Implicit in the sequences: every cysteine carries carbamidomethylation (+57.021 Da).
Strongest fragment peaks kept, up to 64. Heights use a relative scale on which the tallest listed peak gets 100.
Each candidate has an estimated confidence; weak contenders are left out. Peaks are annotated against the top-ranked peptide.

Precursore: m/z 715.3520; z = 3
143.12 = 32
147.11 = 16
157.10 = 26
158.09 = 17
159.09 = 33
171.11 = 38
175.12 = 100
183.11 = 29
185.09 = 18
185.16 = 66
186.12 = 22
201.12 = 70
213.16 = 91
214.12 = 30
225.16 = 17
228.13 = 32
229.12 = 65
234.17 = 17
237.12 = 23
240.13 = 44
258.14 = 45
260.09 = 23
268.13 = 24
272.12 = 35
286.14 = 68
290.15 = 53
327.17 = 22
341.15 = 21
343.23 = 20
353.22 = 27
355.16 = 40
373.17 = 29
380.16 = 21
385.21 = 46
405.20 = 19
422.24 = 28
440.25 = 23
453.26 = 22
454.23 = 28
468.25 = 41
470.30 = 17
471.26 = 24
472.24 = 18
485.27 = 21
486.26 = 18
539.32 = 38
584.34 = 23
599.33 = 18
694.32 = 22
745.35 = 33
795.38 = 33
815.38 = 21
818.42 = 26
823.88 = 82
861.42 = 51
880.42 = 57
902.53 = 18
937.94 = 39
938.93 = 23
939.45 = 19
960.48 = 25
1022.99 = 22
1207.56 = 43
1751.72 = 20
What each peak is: y1+ +R = 175.12, y2+ +D = 290.15, y11++ = 694.32, y13++ +TT = 795.38, y14++ +G = 823.88, y15++ +L = 880.42, y16++ +D = 937.94, y18++ +GI = 1022.99, b2+ +VG = 157.10, b4+ +ID = 385.21, y1-NH3+ = 158.09, y7-NH3+ = 861.42, y8-NH3+ = 960.48, y10-NH3+ = 1207.56, y14-NH3++ = 815.38, internal GID = 286.14
Peptide matches:
1. VGIDLGTTYSCVGVFREDR	secure, 99%
PTMs: only the fixed ones
Elemental formula: C92H146N26O31S
Precursor error: -1.2 ppm
Share of listed intensity explained: 33%
Bond coverage: 9 of 18
Source protein: Heat shock 70 kDa protein (MMYC01_202034, A0A175WDC7)
Residues: 5-23
Measured neutral mass: 2143.034 Da

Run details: Material from Madurella mycetomatis was analysed. Sample details: strain: MM55; material: mycelia; treatment: iron limitation; time: 7 days; medium: iron-deplete yeast nitrogen base with glucose and glutamine, pH 6.5; extract: SDS lysate, FASP tryptic digest. Proteins were proteolysed with trypsin. Mass spectrometer: Q Exactive. Fragmentation method: HCD.